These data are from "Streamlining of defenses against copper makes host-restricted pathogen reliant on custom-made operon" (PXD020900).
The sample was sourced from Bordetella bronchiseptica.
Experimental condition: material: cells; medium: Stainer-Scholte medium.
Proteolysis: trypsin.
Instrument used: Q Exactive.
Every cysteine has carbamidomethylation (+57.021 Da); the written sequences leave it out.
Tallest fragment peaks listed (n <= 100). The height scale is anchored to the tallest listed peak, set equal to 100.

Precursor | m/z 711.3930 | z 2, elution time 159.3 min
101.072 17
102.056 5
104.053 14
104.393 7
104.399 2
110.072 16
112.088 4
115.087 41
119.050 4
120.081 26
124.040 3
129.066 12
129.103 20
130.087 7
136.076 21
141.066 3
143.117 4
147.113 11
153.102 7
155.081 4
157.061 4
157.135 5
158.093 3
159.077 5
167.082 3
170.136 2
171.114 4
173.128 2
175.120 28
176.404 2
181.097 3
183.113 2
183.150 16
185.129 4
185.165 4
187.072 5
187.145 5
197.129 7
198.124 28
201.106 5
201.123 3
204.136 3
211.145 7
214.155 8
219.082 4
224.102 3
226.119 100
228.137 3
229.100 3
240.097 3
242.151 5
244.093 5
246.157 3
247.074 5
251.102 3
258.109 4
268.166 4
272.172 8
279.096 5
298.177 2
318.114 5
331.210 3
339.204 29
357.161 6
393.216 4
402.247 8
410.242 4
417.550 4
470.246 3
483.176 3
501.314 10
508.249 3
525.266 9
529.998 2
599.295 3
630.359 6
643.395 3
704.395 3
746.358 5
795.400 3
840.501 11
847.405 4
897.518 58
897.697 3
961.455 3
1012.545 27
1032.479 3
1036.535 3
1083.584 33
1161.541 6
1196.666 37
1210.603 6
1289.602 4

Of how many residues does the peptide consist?
Peptide length = 14 residues.

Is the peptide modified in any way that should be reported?
None.

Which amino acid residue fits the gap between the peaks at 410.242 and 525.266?
gap=115.024; residue=aspartate (D); residue mass=115.027

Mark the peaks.
y1 +R at 175.120, y3 +GV at 331.210, y4 +A at 402.247, y5 +V at 501.314, y6 +E at 630.359, y8 +PL at 840.501, y9 +G at 897.518, y10 +D at 1012.545, y11 +A at 1083.584, y12 +L at 1196.666, b2 +PQ at 226.119, b3 +L at 339.204, b4 +A at 410.242, b5 +D at 525.266, y1-17 at 158.093, b4-17 at 393.216, a2 at 198.124, int(AG) at 129.066, int(VA-28) at 143.117, int(GP) at 155.081, int(LA-28) at 157.135, int(AD-28) at 159.077, int(VA) at 171.114, int(PL-28) at 183.150, int(LA) at 185.129, int(AD) at 187.072, int(PL) at 211.145, int(QL-28) at 214.155, int(VAG) at 228.137, int(QL) at 242.151, int(ADG) at 244.093, int(GPL) at 268.166, immonium Q at 101.072, immonium E at 102.056, immonium R-17 at 112.088

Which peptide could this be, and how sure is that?
PQLADGPLEVAGVR (high)

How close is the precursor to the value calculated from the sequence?
Calculated m/z 711.3910 implies an error of +2.8 ppm.